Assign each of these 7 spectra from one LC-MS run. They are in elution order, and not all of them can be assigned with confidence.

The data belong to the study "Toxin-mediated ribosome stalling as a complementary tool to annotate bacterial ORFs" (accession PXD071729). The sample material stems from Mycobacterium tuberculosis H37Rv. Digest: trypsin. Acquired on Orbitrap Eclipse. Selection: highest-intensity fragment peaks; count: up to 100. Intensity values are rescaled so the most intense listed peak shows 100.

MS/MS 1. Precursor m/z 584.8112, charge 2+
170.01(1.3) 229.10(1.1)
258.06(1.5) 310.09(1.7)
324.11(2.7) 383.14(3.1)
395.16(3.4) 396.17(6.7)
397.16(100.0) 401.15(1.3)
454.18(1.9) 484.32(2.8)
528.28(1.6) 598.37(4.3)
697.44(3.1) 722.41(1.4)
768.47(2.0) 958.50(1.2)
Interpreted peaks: [(484.32, "y4"), (598.37, "y5"), (697.44, "y6"), (768.47, "y7"), (401.15, "b4"), (383.14, "b4-H2O"), (454.18, "b5-H2O"), (229.10, "a2")]
Call: C(+39.99)LGSAVNPVLR
How sure: 35%
Next best: anything else, 65%

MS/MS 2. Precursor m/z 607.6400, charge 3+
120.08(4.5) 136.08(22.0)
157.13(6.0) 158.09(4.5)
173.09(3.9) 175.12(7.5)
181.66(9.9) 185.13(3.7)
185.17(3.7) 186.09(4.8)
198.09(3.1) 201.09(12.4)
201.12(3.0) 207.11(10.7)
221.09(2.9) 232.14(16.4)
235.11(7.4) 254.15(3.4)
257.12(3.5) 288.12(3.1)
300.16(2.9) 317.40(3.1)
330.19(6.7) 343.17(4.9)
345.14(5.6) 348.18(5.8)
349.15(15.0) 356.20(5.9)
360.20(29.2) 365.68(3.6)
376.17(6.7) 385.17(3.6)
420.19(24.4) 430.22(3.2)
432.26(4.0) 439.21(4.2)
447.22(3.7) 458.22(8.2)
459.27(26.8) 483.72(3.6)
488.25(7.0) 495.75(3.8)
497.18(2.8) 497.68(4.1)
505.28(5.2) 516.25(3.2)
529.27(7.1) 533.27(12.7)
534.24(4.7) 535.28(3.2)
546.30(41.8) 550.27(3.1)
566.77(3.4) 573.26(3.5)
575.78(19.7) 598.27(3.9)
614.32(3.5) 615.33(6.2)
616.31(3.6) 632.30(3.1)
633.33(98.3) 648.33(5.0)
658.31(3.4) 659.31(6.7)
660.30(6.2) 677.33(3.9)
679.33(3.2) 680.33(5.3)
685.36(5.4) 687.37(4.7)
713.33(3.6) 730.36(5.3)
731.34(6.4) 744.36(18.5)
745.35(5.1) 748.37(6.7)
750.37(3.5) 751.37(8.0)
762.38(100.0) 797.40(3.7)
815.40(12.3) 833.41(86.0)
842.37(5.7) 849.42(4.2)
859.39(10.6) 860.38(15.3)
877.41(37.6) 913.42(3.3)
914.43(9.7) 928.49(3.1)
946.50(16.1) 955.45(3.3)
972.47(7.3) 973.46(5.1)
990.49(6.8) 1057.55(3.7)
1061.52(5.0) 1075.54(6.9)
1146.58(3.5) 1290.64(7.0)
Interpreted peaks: [(175.12, "y1"), (232.14, "y2"), (432.26, "y4"), (648.33, "y6"), (946.50, "y10"), (158.09, "y1-NH3"), (928.49, "y10-H2O"), (913.42, "b9-H2O"), (914.43, "b9-H2O iso1")]
Call: ITNDTEVTGAAVESLSGR at M+1
How sure: 50%
Next best: anything else, 50%

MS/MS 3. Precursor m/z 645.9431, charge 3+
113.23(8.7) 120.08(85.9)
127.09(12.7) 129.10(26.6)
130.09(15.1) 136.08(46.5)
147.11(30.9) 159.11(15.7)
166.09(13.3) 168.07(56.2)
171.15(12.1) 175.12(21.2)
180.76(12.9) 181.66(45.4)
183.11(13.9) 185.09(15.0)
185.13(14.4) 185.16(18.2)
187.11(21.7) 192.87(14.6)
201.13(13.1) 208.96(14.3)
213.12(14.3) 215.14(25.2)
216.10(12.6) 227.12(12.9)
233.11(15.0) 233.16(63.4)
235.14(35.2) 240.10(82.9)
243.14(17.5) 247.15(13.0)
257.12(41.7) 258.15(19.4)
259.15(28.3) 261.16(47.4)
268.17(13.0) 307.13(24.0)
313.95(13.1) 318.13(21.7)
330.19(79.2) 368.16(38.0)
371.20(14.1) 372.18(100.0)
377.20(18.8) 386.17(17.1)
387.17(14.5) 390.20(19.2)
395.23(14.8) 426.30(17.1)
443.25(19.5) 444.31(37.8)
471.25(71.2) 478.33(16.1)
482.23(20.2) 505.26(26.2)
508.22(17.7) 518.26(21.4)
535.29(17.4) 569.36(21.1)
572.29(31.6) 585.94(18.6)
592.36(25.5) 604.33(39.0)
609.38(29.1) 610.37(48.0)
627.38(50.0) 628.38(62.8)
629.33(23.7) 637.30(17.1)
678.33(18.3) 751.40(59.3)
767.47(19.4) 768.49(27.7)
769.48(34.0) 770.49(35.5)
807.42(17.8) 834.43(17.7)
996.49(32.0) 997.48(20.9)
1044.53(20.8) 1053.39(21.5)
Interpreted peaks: [(147.11, "y1"), (377.20, "y3"), (505.26, "y4"), (604.33, "y5"), (751.40, "y6"), (996.49, "y9"), (1053.39, "b10"), (129.10, "y1-H2O"), (130.09, "y1-NH3"), (258.15, "y2-H2O"), (235.14, "a2"), (120.08, "imm(F)"), (136.08, "imm(Y)")]
Call: VYDPC(+57.02)C(+57.02)GSGGMFVQTEK at M+1
How sure: 90%
Next best: n/a
Share of listed intensity explained: 20%
Source protein: site-specific DNA-methyltransferase (adenine-specific) (hsdM, O33298)
Location: 224-240

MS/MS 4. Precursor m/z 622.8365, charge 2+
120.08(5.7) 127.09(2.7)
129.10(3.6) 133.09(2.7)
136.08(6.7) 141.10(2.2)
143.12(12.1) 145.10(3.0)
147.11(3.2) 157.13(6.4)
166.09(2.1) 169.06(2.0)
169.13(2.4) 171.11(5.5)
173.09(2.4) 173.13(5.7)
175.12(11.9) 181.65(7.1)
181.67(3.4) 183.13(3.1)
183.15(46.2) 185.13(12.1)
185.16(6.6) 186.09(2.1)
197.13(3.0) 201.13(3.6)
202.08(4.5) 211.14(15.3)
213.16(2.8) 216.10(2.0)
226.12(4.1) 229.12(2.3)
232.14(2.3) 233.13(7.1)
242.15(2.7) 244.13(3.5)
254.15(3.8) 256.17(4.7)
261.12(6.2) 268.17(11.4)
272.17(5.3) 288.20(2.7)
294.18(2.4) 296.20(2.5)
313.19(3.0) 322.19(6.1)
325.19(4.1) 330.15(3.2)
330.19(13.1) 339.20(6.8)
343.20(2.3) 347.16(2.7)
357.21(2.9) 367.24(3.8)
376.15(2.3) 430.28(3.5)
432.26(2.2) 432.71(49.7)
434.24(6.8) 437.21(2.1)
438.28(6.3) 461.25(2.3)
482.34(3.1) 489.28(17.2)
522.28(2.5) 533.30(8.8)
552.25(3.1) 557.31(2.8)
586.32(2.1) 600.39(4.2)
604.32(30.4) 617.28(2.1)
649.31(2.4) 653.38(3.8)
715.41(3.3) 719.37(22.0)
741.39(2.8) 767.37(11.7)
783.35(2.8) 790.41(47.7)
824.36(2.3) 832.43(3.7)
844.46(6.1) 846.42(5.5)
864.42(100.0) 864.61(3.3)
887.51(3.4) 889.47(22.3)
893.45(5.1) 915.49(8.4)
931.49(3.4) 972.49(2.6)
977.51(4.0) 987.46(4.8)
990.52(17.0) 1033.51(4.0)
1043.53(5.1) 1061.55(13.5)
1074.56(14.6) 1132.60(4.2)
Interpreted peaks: [(175.12, "y1"), (432.26, "y4"), (489.28, "y5"), (767.37, "y7"), (864.42, "y8"), (432.71, "y8(2+)"), (977.51, "y9"), (1074.56, "y10"), (171.11, "b2"), (268.17, "b3"), (846.42, "y8-H2O"), (143.12, "a2"), (226.12, "int GSV-H2O"), (244.13, "int GSV"), (376.15, "int PYN(+0.98)"), (136.08, "imm(Y)")]
Call: AVPIPYN(+0.98)GSVAR
How sure: 99%
Next best: n/a
Mass error: +1.9 ppm
Share of listed intensity explained: 34%
Source protein: Phosphatidyl-myo-inositol mannosyltransferase (pimA, P9WMZ5)
Location: 57-68

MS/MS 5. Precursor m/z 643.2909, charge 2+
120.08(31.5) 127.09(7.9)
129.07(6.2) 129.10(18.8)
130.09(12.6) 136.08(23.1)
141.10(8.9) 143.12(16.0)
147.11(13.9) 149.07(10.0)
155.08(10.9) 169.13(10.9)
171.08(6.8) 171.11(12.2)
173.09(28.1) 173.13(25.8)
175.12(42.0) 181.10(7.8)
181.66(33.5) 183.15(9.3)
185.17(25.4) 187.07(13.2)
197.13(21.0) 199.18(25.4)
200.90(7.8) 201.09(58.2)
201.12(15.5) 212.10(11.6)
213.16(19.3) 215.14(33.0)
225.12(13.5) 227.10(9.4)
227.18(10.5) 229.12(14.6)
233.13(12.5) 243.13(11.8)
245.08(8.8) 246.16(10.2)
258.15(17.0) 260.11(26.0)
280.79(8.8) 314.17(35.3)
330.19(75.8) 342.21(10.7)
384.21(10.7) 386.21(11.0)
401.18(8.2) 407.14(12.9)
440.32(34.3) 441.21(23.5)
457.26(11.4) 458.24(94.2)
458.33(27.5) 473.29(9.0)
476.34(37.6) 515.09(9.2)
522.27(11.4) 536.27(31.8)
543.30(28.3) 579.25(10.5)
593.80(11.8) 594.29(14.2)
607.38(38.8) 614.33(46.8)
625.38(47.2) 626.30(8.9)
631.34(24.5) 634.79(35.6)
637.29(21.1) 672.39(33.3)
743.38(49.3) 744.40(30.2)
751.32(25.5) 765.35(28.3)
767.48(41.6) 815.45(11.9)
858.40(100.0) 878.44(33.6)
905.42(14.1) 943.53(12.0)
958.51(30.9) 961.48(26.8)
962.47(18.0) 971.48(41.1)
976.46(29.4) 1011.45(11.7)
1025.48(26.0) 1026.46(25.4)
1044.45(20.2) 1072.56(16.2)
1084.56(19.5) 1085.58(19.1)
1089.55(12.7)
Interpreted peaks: [(175.12, "y1"), (246.16, "y2"), (522.27, "y4"), (637.29, "y5"), (765.35, "y6"), (878.44, "y7"), (1025.48, "y8"), (260.11, "b2"), (407.14, "b3"), (961.48, "y8-CH4SO"), (120.08, "imm(F)")]
Call: MQM(+15.99)LQDEFAR at M+1
How sure: 90%
Next best: n/a
Share of listed intensity explained: 13%
Source protein: Mycothiol S-conjugate amidase (mca, P9WJN1)
Location: 185-194

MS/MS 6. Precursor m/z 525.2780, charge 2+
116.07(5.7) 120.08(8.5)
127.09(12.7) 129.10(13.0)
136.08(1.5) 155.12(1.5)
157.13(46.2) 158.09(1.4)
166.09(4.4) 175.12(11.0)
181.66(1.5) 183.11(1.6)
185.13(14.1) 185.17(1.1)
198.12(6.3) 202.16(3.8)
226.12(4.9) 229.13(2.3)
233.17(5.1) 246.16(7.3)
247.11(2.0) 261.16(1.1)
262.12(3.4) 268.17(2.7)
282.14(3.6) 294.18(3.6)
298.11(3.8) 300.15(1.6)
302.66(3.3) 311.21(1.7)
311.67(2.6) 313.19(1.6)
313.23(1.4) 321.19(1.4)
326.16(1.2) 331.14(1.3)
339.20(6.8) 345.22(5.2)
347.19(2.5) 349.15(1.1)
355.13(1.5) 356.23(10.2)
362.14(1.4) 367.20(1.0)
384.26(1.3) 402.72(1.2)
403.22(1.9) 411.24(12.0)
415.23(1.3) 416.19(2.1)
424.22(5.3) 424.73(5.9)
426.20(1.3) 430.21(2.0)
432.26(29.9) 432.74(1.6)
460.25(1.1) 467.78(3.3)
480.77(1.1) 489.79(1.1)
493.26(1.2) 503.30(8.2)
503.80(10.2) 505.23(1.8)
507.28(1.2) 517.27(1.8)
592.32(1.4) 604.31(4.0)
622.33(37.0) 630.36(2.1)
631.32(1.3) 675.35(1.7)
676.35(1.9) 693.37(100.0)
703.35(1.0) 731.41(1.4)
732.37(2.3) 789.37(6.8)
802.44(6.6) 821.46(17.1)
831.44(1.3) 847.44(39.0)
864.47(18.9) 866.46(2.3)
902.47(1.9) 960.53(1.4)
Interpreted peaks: [(175.12, "y1"), (460.25, "y4"), (517.27, "y5"), (630.36, "y6"), (731.41, "y7"), (802.44, "y8"), (247.11, "b2"), (158.09, "y1-NH3"), (183.11, "b2-CH4SO")]
Call: VM(+15.99)ATLGLGDR at M+1
How sure: 60%
Next best: anything else, 40%

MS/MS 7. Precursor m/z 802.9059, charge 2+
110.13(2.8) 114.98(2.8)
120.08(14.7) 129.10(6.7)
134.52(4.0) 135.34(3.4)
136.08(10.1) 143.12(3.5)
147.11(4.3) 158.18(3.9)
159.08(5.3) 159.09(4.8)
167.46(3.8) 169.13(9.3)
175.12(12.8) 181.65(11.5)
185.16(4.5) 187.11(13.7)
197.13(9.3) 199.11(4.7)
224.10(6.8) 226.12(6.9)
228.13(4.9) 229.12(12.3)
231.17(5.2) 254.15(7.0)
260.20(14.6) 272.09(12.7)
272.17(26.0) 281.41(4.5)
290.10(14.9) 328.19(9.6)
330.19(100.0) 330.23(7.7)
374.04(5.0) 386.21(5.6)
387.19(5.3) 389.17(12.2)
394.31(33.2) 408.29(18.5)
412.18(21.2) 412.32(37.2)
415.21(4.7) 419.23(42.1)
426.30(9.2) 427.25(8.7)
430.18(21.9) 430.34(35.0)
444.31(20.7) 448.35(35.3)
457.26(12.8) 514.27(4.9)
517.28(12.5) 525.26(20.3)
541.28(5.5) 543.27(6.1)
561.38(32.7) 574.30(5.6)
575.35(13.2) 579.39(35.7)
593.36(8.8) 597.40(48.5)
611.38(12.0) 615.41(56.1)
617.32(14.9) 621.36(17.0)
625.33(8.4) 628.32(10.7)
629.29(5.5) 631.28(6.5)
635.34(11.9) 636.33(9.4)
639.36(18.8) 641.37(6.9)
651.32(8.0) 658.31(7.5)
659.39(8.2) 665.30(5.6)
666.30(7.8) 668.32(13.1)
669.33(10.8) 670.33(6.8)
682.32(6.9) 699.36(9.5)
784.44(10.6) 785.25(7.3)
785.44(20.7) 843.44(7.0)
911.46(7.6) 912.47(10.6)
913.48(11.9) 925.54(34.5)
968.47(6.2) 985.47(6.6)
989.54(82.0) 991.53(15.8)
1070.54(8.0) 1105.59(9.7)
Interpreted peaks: [(231.17, "y2"), (229.12, "b2"), (328.19, "b3"), (514.27, "b4"), (628.32, "b5"), (699.36, "b6"), (985.47, "b9"), (415.21, "y4-H2O"), (682.32, "b6-NH3"), (159.09, "imm(W)")]
Call: LDVWNASAQVSSDVL at M+1
How sure: 65%
Next best: anything else, 35%